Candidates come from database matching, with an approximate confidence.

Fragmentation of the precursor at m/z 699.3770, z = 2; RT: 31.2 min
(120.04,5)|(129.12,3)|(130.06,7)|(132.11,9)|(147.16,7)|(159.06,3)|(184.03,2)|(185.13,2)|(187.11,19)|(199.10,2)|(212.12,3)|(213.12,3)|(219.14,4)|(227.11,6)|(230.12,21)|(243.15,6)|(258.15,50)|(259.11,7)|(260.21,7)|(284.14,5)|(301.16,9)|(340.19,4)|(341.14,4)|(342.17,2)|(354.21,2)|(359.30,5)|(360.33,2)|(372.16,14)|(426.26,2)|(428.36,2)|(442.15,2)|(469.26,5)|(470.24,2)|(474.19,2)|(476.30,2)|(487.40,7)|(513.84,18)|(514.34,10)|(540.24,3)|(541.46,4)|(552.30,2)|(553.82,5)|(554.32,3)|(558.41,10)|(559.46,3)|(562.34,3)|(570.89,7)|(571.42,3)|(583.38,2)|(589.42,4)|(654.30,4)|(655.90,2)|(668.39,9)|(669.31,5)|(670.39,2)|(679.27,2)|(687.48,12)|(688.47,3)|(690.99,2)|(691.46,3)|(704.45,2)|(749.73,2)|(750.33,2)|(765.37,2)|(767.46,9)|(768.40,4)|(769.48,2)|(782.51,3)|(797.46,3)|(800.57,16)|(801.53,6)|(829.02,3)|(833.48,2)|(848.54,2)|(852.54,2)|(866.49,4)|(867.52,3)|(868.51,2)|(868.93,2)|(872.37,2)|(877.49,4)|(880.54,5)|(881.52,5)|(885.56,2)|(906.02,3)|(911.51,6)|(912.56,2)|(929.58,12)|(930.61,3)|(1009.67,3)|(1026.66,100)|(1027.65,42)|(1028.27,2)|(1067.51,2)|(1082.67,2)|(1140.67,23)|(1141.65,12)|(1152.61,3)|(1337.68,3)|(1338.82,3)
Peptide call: AWNPELEAQVLK (0.99)
Modified residues: none; Error: +3.1 ppm; Matched intensity: 58%; Cleavages seen: 10 of 11; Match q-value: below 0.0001; Source protein: Valine--tRNA ligase (Nmar_1477, A9A4R9); Protein positions: 9-20; Organism: Nitrosopumilus maritimus; Precursor neutral mass: 1396.739 Da; Stretches of unproven order: A1-W2
Peaks accounted for:
147.16	y1 +K
260.21	y2 +L
359.30	y3 +V
487.40	y4 +Q
558.41	y5 +A
687.48	y6 +E
800.57	y7 +L
929.58	y8 +E
1026.66	y9 +P
513.84	y9++
1140.67	y10 +N
258.15	b2 +AW
372.16	b3 +N
469.26	b4 +P
129.12	y1-H2O
541.46	y5-NH3
782.51	y7-H2O
1009.67	y9-NH3
354.21	b3-H2O
230.12	a2
159.06	imm. W
559.46	y5 isotope
688.47	y6 isotope
801.53	y7 isotope
930.61	y8 isotope
1027.65	y9 isotope
1141.65	y10 isotope

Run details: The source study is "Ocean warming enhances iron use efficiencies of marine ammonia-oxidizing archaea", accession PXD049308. The specimen is from Nitrosopumilus maritimus SCM1. Mid-exponential cells; proteins extracted by modified bead-beating method, trypsin digested; LC-MS/MS on Dionex nanoLC coupled to Thermo Orbitrap Fusion. Experimental condition: strain: SCM1; material: whole cells; medium: trace metal clean medium with 1 mM ammonia. The protease here was trypsin. Spectra were acquired on Orbitrap Fusion. Fragment tolerance: 0.5 m/z.